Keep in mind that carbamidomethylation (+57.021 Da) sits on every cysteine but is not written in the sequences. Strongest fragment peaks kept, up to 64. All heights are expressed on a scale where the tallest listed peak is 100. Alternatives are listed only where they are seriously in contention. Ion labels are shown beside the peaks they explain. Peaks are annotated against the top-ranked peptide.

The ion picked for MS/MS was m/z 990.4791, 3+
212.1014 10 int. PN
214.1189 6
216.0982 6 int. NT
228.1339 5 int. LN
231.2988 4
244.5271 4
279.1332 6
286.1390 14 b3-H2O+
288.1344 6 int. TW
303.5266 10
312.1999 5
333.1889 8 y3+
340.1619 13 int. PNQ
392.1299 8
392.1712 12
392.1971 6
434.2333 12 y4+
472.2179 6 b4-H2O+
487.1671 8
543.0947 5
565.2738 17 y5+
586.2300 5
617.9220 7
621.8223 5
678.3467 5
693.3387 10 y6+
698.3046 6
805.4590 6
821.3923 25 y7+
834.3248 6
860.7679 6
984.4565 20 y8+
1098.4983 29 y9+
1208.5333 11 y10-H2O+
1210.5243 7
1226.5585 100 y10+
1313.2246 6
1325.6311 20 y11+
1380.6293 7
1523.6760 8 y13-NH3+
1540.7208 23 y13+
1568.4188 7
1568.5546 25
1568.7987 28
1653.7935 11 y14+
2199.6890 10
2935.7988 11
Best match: TTTWLCPNQTLLNTVQNYQQMTASR - 0.90
Explained intensity: 62% | Bonds covered: 11 of 24 | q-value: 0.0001 | Source protein: HECT-type E3 ubiquitin transferase (G4VLH9) | Stretches of unproven order: T1-L11, N13-T14, A23-R25

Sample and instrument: The sample was sourced from Schistosoma mansoni. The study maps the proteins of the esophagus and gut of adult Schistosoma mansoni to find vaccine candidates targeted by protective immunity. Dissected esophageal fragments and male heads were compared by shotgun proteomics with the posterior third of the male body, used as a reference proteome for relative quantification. Conditions of this sample: material: esophageal fragment; time: adult, 45 days after mouse infection. The sample was digested using trypsin.